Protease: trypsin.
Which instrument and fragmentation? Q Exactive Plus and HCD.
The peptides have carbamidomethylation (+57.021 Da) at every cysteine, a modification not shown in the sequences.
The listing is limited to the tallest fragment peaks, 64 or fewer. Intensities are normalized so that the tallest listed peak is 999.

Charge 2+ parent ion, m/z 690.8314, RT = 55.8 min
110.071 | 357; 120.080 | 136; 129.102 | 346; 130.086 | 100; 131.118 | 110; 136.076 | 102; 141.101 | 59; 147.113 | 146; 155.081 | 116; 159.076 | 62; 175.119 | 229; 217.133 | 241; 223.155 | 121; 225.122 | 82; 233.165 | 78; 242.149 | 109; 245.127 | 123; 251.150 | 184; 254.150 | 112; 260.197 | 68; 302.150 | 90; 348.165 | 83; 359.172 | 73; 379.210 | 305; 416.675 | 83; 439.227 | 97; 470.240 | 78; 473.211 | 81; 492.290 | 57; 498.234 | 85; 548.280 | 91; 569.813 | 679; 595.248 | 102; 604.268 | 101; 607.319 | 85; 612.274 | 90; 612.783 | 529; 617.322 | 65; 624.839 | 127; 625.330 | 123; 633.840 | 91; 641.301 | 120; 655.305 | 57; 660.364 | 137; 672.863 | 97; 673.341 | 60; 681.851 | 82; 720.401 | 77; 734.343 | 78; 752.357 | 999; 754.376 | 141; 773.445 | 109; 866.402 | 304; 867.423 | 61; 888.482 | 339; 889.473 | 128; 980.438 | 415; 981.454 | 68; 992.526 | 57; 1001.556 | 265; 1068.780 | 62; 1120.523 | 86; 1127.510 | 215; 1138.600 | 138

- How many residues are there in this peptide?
  It has 12 residues.

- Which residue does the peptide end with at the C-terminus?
  It is arginine (R).

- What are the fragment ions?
  - y1, 175.12
- y3, 439.23
- y5, 655.31
- y6, 752.36
- y7, 866.40
- y8, 980.44
- y9, 1127.51
- y10²⁺, 612.78
- y11²⁺, 641.30
- b3, 254.15
- y6-H2O, 734.34
- y10-NH3²⁺, 604.27
- b5-NH3, 498.23
- b6-NH3, 612.27
- a2, 129.10
- GPF internal, 302.15
- PFN internal, 359.17
- PFNN internal, 473.21
- F immonium, 120.08
- Y immonium, 136.08

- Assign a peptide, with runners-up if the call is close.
  VGPFNNPSETYR, probability 99%

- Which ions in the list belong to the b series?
  b3.